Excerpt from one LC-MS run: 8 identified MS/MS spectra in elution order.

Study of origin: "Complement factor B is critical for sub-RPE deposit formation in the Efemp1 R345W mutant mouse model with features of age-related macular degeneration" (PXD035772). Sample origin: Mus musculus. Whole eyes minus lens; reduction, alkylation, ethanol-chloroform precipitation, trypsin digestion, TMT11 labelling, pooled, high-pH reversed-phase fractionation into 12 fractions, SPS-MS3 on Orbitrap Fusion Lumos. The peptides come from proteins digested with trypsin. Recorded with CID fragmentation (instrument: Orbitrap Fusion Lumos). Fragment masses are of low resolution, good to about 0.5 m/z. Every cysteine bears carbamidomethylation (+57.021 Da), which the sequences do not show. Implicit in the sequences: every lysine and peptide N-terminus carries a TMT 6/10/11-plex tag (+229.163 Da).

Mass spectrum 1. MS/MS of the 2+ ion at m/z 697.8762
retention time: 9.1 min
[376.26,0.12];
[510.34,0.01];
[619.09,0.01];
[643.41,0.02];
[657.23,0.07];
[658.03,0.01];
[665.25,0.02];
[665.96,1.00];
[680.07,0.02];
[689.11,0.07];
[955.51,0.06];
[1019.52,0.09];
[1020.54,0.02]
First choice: RQEM[Oxidation]NDK
Match probability: 90%
Molecular formula: C51[13C]8H101N15[15N]2O19S; Calculated mass: 1393.7389 Da; Error: -0.8 ppm; From protein: Spectrin beta chain, erythrocytic (Sptb, P15508); Protein positions: 1982-1988; Species: Mus musculus; Observed mass: 1393.738 Da
Interpreted peaks:
[376.26,0.12] "y1";
[510.34,0.01] "n/a";
[619.09,0.01] "n/a";
[643.41,0.02] "b3";
[657.23,0.07] "n/a";
[658.03,0.01] "n/a";
[665.25,0.02] "n/a";
[665.96,1.00] "n/a";
[680.07,0.02] "n/a";
[689.11,0.07] "parent-H2O(2+)";
[955.51,0.06] "n/a";
[1019.52,0.09] "b6";
[1020.54,0.02] "b6 M+1"

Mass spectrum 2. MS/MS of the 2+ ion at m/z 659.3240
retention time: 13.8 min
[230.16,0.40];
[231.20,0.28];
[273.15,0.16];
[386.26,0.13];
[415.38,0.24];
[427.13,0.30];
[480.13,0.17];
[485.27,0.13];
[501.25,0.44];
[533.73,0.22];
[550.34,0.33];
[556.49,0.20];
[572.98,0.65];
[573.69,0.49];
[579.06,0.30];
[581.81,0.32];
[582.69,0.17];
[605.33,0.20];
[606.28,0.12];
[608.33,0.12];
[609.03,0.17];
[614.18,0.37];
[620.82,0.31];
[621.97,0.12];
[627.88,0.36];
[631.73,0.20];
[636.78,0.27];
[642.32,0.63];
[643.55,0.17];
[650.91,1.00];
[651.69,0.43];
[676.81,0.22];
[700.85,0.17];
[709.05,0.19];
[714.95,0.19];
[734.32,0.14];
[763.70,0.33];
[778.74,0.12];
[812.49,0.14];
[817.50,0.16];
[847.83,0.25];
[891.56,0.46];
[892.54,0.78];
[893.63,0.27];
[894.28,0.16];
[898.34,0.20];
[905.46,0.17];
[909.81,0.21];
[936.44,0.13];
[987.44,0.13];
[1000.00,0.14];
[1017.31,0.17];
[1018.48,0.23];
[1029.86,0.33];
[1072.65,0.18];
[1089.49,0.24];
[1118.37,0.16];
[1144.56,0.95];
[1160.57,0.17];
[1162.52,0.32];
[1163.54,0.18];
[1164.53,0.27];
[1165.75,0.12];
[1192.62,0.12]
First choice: ALSTCEHDR
Match probability: 90%
Molecular formula: C50[13C]4H89N16[15N]O19S; Calculated mass: 1316.6346 Da; Error: -0.9 ppm; From protein: Rootletin (Crocc, Q8CJ40); Protein positions: 1748-1756; Species: Mus musculus; Observed mass: 1316.633 Da
Interpreted peaks:
[230.16,0.40] "n/a";
[231.20,0.28] "n/a";
[273.15,0.16] "a1";
[386.26,0.13] "a2";
[415.38,0.24] "n/a";
[427.13,0.30] "y3";
[480.13,0.17] "n/a";
[485.27,0.13] "n/a";
[501.25,0.44] "b3";
[533.73,0.22] "n/a";
[550.34,0.33] "n/a";
[556.49,0.20] "n/a";
[572.98,0.65] "n/a";
[573.69,0.49] "n/a";
[579.06,0.30] "n/a";
[581.81,0.32] "n/a";
[582.69,0.17] "n/a";
[605.33,0.20] "n/a";
[606.28,0.12] "n/a";
[608.33,0.12] "n/a";
[609.03,0.17] "n/a";
[614.18,0.37] "n/a";
[620.82,0.31] "n/a";
[621.97,0.12] "n/a";
[627.88,0.36] "n/a";
[631.73,0.20] "n/a";
[636.78,0.27] "n/a";
[642.32,0.63] "n/a";
[643.55,0.17] "n/a";
[650.91,1.00] "n/a";
[651.69,0.43] "n/a";
[676.81,0.22] "n/a";
[700.85,0.17] "n/a";
[709.05,0.19] "n/a";
[714.95,0.19] "n/a";
[734.32,0.14] "n/a";
[763.70,0.33] "n/a";
[778.74,0.12] "n/a";
[812.49,0.14] "n/a";
[817.50,0.16] "y6";
[847.83,0.25] "n/a";
[891.56,0.46] "b6";
[892.54,0.78] "n/a";
[893.63,0.27] "n/a";
[894.28,0.16] "n/a";
[898.34,0.20] "n/a";
[905.46,0.17] "n/a";
[909.81,0.21] "n/a";
[936.44,0.13] "n/a";
[987.44,0.13] "n/a";
[1000.00,0.14] "n/a";
[1017.31,0.17] "y8";
[1018.48,0.23] "n/a";
[1029.86,0.33] "n/a";
[1072.65,0.18] "n/a";
[1089.49,0.24] "n/a";
[1118.37,0.16] "n/a";
[1144.56,0.95] "n/a";
[1160.57,0.17] "n/a";
[1162.52,0.32] "n/a";
[1163.54,0.18] "n/a";
[1164.53,0.27] "n/a";
[1165.75,0.12] "n/a";
[1192.62,0.12] "n/a"

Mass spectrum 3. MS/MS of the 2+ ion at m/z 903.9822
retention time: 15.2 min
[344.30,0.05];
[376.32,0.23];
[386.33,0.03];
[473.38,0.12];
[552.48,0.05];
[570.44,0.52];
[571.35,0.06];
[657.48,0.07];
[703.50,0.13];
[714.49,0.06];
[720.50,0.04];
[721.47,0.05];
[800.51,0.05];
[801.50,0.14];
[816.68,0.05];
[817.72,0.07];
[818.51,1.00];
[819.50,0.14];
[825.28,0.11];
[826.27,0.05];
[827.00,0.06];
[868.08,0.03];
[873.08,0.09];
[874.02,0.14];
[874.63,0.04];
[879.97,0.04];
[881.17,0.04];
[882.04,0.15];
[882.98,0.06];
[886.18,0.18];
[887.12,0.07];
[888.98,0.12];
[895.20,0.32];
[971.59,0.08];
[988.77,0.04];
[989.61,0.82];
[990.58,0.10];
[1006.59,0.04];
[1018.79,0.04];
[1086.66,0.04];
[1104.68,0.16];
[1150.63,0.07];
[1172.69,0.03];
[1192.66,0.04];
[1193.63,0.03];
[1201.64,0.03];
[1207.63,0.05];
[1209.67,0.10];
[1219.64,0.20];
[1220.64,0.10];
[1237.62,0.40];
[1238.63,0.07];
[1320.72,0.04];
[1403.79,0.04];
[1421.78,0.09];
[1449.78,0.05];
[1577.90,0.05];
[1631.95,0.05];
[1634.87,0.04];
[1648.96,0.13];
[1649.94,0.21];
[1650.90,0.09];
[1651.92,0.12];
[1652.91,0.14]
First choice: RTSEDTSSGSPPK
Match probability: 99%
Molecular formula: C69[13C]8H129N19[15N]2O28; Calculated mass: 1805.9525 Da; Error: -1.5 ppm; From protein: Apoptosis inhibitor 5 (Api5, O35841); Protein positions: 455-467; Species: Mus musculus; Observed mass: 1805.950 Da
Interpreted peaks:
[344.30,0.05] "n/a";
[376.32,0.23] "y1";
[386.33,0.03] "b1";
[473.38,0.12] "y2";
[552.48,0.05] "y3-H2O";
[570.44,0.52] "y3";
[571.35,0.06] "y3 M+1";
[657.48,0.07] "y4";
[703.50,0.13] "b4";
[714.49,0.06] "y5";
[720.50,0.04] "n/a";
[721.47,0.05] "n/a";
[800.51,0.05] "b5-H2O";
[801.50,0.14] "y6";
[816.68,0.05] "n/a";
[817.72,0.07] "n/a";
[818.51,1.00] "b5";
[819.50,0.14] "b5 M+1";
[825.28,0.11] "n/a";
[826.27,0.05] "n/a";
[827.00,0.06] "n/a";
[868.08,0.03] "n/a";
[873.08,0.09] "n/a";
[874.02,0.14] "n/a";
[874.63,0.04] "n/a";
[879.97,0.04] "n/a";
[881.17,0.04] "n/a";
[882.04,0.15] "n/a";
[882.98,0.06] "n/a";
[886.18,0.18] "n/a";
[887.12,0.07] "n/a";
[888.98,0.12] "n/a";
[895.20,0.32] "parent-H2O(2+)";
[971.59,0.08] "y8-H2O";
[988.77,0.04] "n/a";
[989.61,0.82] "y8";
[990.58,0.10] "y8 M+1";
[1006.59,0.04] "b7";
[1018.79,0.04] "n/a";
[1086.66,0.04] "y9-H2O";
[1104.68,0.16] "y9";
[1150.63,0.07] "b9";
[1172.69,0.03] "n/a";
[1192.66,0.04] "n/a";
[1193.63,0.03] "n/a";
[1201.64,0.03] "n/a";
[1207.63,0.05] "n/a";
[1209.67,0.10] "a10";
[1219.64,0.20] "b10-H2O";
[1220.64,0.10] "n/a";
[1237.62,0.40] "b10";
[1238.63,0.07] "b10 M+1";
[1320.72,0.04] "y11";
[1403.79,0.04] "n/a";
[1421.78,0.09] "y12";
[1449.78,0.05] "n/a";
[1577.90,0.05] "n/a";
[1631.95,0.05] "n/a";
[1634.87,0.04] "n/a";
[1648.96,0.13] "n/a";
[1649.94,0.21] "n/a";
[1650.90,0.09] "n/a";
[1651.92,0.12] "n/a";
[1652.91,0.14] "n/a"

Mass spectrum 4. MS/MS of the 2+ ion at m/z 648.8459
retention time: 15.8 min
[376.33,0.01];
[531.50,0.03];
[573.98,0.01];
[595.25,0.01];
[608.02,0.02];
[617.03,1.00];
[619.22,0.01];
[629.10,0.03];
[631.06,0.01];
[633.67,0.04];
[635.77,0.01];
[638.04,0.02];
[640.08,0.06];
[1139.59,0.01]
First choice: TAEM[Oxidation]NEK
Match probability: 90%
Molecular formula: C48[13C]8H95N11[15N]2O19S; Calculated mass: 1295.6797 Da; Error: -1.9 ppm; From protein: SWI/SNF-related matrix-associated actin-dependent regulator of chromatin subfamily A member 5 (Smarca5, Q91ZW3); Protein positions: 684-690; Species: Mus musculus; Observed mass: 1295.677 Da
Interpreted peaks:
[376.33,0.01] "y1";
[531.50,0.03] "b3";
[573.98,0.01] "n/a";
[595.25,0.01] "n/a";
[608.02,0.02] "n/a";
[617.03,1.00] "n/a";
[619.22,0.01] "n/a";
[629.10,0.03] "n/a";
[631.06,0.01] "n/a";
[633.67,0.04] "n/a";
[635.77,0.01] "n/a";
[638.04,0.02] "n/a";
[640.08,0.06] "parent-H2O(2+)";
[1139.59,0.01] "n/a"

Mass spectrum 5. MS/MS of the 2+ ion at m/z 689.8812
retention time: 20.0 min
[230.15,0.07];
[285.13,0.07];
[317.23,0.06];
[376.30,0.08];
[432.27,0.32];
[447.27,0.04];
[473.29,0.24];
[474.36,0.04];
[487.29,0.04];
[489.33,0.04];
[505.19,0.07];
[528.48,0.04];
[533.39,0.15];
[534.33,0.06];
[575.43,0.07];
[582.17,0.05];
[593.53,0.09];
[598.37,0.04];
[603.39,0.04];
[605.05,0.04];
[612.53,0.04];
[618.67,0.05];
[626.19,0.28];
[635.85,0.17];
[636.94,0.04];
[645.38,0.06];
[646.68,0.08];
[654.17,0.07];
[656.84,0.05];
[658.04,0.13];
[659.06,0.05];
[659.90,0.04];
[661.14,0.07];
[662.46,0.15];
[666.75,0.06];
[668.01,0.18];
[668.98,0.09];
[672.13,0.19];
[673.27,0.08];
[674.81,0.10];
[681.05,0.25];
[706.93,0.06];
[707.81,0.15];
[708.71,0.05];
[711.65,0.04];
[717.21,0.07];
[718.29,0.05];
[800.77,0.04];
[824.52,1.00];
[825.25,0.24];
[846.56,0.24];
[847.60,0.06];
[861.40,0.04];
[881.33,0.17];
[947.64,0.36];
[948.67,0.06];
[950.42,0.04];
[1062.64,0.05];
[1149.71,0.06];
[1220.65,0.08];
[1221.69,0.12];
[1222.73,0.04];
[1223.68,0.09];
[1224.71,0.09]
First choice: SDTPSSGAAK
Match probability: 99%
Molecular formula: C52[13C]8H101N13[15N]2O21; Calculated mass: 1377.7506 Da; Error: -2.0 ppm; From protein: Myosin XVIIIb (Myo18b, E9PV66); Protein positions: 2490-2499; Species: Mus musculus; Observed mass: 1377.748 Da
Interpreted peaks:
[230.15,0.07] "n/a";
[285.13,0.07] "n/a";
[317.23,0.06] "b1";
[376.30,0.08] "y1";
[432.27,0.32] "b2";
[447.27,0.04] "y2";
[473.29,0.24] "n/a";
[474.36,0.04] "n/a";
[487.29,0.04] "n/a";
[489.33,0.04] "n/a";
[505.19,0.07] "n/a";
[528.48,0.04] "n/a";
[533.39,0.15] "b3";
[534.33,0.06] "b3 M+1";
[575.43,0.07] "y4";
[582.17,0.05] "n/a";
[593.53,0.09] "n/a";
[598.37,0.04] "n/a";
[603.39,0.04] "n/a";
[605.05,0.04] "n/a";
[612.53,0.04] "n/a";
[618.67,0.05] "n/a";
[626.19,0.28] "n/a";
[635.85,0.17] "n/a";
[636.94,0.04] "n/a";
[645.38,0.06] "y5-NH3";
[646.68,0.08] "n/a";
[654.17,0.07] "n/a";
[656.84,0.05] "n/a";
[658.04,0.13] "n/a";
[659.06,0.05] "n/a";
[659.90,0.04] "n/a";
[661.14,0.07] "n/a";
[662.46,0.15] "y5";
[666.75,0.06] "n/a";
[668.01,0.18] "n/a";
[668.98,0.09] "n/a";
[672.13,0.19] "n/a";
[673.27,0.08] "n/a";
[674.81,0.10] "n/a";
[681.05,0.25] "parent-H2O(2+)";
[706.93,0.06] "n/a";
[707.81,0.15] "n/a";
[708.71,0.05] "n/a";
[711.65,0.04] "n/a";
[717.21,0.07] "n/a";
[718.29,0.05] "n/a";
[800.77,0.04] "n/a";
[824.52,1.00] "n/a";
[825.25,0.24] "n/a";
[846.56,0.24] "y7";
[847.60,0.06] "y7 M+1";
[861.40,0.04] "b7";
[881.33,0.17] "n/a";
[947.64,0.36] "y8";
[948.67,0.06] "y8 M+1";
[950.42,0.04] "n/a";
[1062.64,0.05] "y9";
[1149.71,0.06] "n/a";
[1220.65,0.08] "n/a";
[1221.69,0.12] "n/a";
[1222.73,0.04] "n/a";
[1223.68,0.09] "n/a";
[1224.71,0.09] "n/a"

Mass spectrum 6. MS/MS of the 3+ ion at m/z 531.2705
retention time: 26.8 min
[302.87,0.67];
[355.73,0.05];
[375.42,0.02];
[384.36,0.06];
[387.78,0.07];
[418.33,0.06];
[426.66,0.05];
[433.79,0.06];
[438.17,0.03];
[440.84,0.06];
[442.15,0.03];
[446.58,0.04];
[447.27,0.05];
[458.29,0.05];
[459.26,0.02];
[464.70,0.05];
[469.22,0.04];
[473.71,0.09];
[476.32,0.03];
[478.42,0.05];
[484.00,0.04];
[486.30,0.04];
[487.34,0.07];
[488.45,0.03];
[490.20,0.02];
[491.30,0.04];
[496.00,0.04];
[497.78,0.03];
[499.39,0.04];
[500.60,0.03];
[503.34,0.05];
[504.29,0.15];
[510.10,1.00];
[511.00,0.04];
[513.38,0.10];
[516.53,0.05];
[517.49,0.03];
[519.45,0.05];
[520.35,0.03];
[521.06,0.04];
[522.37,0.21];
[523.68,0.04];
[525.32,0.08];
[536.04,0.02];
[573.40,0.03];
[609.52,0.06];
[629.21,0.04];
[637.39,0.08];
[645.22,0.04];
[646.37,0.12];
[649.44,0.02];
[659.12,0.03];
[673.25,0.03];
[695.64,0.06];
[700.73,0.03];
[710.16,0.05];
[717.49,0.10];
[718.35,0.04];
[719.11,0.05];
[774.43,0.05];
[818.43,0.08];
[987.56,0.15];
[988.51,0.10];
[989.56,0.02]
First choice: SSLEATHDM[Oxidation]VTR
Match probability: 99%
Molecular formula: C62[13C]4H111N18[15N]O24S; Calculated mass: 1590.7875 Da; Error: +1.4 ppm; From protein: Microtubule-actin cross-linking factor 1, isoforms 1/2/3/4 (Macf1, Q9QXZ0); Protein positions: 4129-4140; Species: Mus musculus; Observed mass: 1590.790 Da
Interpreted peaks:
[302.87,0.67] "n/a";
[355.73,0.05] "n/a";
[375.42,0.02] "n/a";
[384.36,0.06] "n/a";
[387.78,0.07] "y6(2+)";
[418.33,0.06] "n/a";
[426.66,0.05] "n/a";
[433.79,0.06] "n/a";
[438.17,0.03] "n/a";
[440.84,0.06] "n/a";
[442.15,0.03] "n/a";
[446.58,0.04] "n/a";
[447.27,0.05] "n/a";
[458.29,0.05] "n/a";
[459.26,0.02] "n/a";
[464.70,0.05] "n/a";
[469.22,0.04] "n/a";
[473.71,0.09] "y8(2+)";
[476.32,0.03] "n/a";
[478.42,0.05] "n/a";
[484.00,0.04] "n/a";
[486.30,0.04] "n/a";
[487.34,0.07] "n/a";
[488.45,0.03] "n/a";
[490.20,0.02] "n/a";
[491.30,0.04] "n/a";
[496.00,0.04] "n/a";
[497.78,0.03] "n/a";
[499.39,0.04] "b3-H2O";
[500.60,0.03] "n/a";
[503.34,0.05] "n/a";
[504.29,0.15] "y4-H2O";
[510.10,1.00] "n/a";
[511.00,0.04] "n/a";
[513.38,0.10] "n/a";
[516.53,0.05] "n/a";
[517.49,0.03] "n/a";
[519.45,0.05] "n/a";
[520.35,0.03] "n/a";
[521.06,0.04] "n/a";
[522.37,0.21] "y4";
[523.68,0.04] "n/a";
[525.32,0.08] "n/a";
[536.04,0.02] "n/a";
[573.40,0.03] "n/a";
[609.52,0.06] "n/a";
[629.21,0.04] "n/a";
[637.39,0.08] "y5";
[645.22,0.04] "n/a";
[646.37,0.12] "b4";
[649.44,0.02] "n/a";
[659.12,0.03] "n/a";
[673.25,0.03] "n/a";
[695.64,0.06] "n/a";
[700.73,0.03] "n/a";
[710.16,0.05] "n/a";
[717.49,0.10] "b5";
[718.35,0.04] "b5 M+1";
[719.11,0.05] "n/a";
[774.43,0.05] "y6";
[818.43,0.08] "b6";
[987.56,0.15] "n/a";
[988.51,0.10] "n/a";
[989.56,0.02] "n/a"

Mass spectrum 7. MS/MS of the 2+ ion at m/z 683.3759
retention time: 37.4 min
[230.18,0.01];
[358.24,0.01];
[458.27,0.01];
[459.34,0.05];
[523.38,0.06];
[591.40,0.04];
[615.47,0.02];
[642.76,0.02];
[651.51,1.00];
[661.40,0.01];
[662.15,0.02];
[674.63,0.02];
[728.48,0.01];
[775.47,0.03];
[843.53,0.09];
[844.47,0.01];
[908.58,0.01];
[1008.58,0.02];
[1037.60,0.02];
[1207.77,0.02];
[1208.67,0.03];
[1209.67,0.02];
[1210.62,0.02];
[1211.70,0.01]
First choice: QQEIDM[Oxidation]K
Match probability: 90%
Molecular formula: C52[13C]8H102N12[15N]2O19S; Calculated mass: 1364.7375 Da; Error: -0.2 ppm; From protein: Unconventional myosin-VI (Myo6, Q64331); Protein positions: 1136-1142; Species: Mus musculus; Observed mass: 1364.737 Da
Interpreted peaks:
[230.18,0.01] "n/a";
[358.24,0.01] "n/a";
[458.27,0.01] "n/a";
[459.34,0.05] "n/a";
[523.38,0.06] "y2";
[591.40,0.04] "n/a";
[615.47,0.02] "n/a";
[642.76,0.02] "n/a";
[651.51,1.00] "n/a";
[661.40,0.01] "n/a";
[662.15,0.02] "n/a";
[674.63,0.02] "parent-H2O(2+)";
[728.48,0.01] "b4";
[775.47,0.03] "n/a";
[843.53,0.09] "b5";
[844.47,0.01] "b5 M+1";
[908.58,0.01] "n/a";
[1008.58,0.02] "y6";
[1037.60,0.02] "n/a";
[1207.77,0.02] "n/a";
[1208.67,0.03] "n/a";
[1209.67,0.02] "n/a";
[1210.62,0.02] "n/a";
[1211.70,0.01] "n/a"

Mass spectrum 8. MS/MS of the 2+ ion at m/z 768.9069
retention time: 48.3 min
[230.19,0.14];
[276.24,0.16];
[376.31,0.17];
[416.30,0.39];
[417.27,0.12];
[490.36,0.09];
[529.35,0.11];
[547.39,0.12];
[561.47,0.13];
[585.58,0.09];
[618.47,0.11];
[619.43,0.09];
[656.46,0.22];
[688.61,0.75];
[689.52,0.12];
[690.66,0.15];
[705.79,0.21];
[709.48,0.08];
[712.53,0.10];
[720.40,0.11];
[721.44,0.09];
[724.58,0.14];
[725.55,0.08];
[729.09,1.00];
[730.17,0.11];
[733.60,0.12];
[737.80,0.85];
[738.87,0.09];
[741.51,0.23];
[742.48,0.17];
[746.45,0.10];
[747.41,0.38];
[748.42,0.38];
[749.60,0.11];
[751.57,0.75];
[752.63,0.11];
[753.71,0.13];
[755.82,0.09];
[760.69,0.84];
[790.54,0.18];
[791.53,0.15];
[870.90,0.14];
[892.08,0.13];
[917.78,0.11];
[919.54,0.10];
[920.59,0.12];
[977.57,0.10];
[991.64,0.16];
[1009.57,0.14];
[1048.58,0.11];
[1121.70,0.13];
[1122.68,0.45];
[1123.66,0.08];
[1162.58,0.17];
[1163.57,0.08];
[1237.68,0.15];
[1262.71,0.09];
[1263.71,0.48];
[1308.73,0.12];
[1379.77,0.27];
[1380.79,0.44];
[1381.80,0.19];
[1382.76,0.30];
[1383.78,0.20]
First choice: ADMAETQANK
Match probability: 99%
Molecular formula: C58[13C]8H111N15[15N]2O22S; Calculated mass: 1535.8019 Da; Error: -1.7 ppm; From protein: Myosin-7B (Myh7b, A2AQP0); Protein positions: 1917-1926; Species: Mus musculus; Observed mass: 1535.799 Da
Interpreted peaks:
[230.19,0.14] "n/a";
[276.24,0.16] "n/a";
[376.31,0.17] "y1";
[416.30,0.39] "b2";
[417.27,0.12] "b2 M+1";
[490.36,0.09] "y2";
[529.35,0.11] "b3-H2O";
[547.39,0.12] "b3";
[561.47,0.13] "y3";
[585.58,0.09] "n/a";
[618.47,0.11] "b4";
[619.43,0.09] "n/a";
[656.46,0.22] "n/a";
[688.61,0.75] "n/a";
[689.52,0.12] "n/a";
[690.66,0.15] "n/a";
[705.79,0.21] "n/a";
[709.48,0.08] "n/a";
[712.53,0.10] "n/a";
[720.40,0.11] "n/a";
[721.44,0.09] "n/a";
[724.58,0.14] "n/a";
[725.55,0.08] "n/a";
[729.09,1.00] "n/a";
[730.17,0.11] "n/a";
[733.60,0.12] "n/a";
[737.80,0.85] "n/a";
[738.87,0.09] "n/a";
[741.51,0.23] "n/a";
[742.48,0.17] "n/a";
[746.45,0.10] "n/a";
[747.41,0.38] "b5";
[748.42,0.38] "n/a";
[749.60,0.11] "n/a";
[751.57,0.75] "n/a";
[752.63,0.11] "n/a";
[753.71,0.13] "n/a";
[755.82,0.09] "n/a";
[760.69,0.84] "n/a";
[790.54,0.18] "y5";
[791.53,0.15] "n/a";
[870.90,0.14] "n/a";
[892.08,0.13] "n/a";
[917.78,0.11] "n/a";
[919.54,0.10] "y6";
[920.59,0.12] "n/a";
[977.57,0.10] "n/a";
[991.64,0.16] "n/a";
[1009.57,0.14] "n/a";
[1048.58,0.11] "n/a";
[1121.70,0.13] "y8";
[1122.68,0.45] "n/a";
[1123.66,0.08] "n/a";
[1162.58,0.17] "n/a";
[1163.57,0.08] "n/a";
[1237.68,0.15] "n/a";
[1262.71,0.09] "n/a";
[1263.71,0.48] "n/a";
[1308.73,0.12] "n/a";
[1379.77,0.27] "n/a";
[1380.79,0.44] "n/a";
[1381.80,0.19] "n/a";
[1382.76,0.30] "n/a";
[1383.78,0.20] "n/a"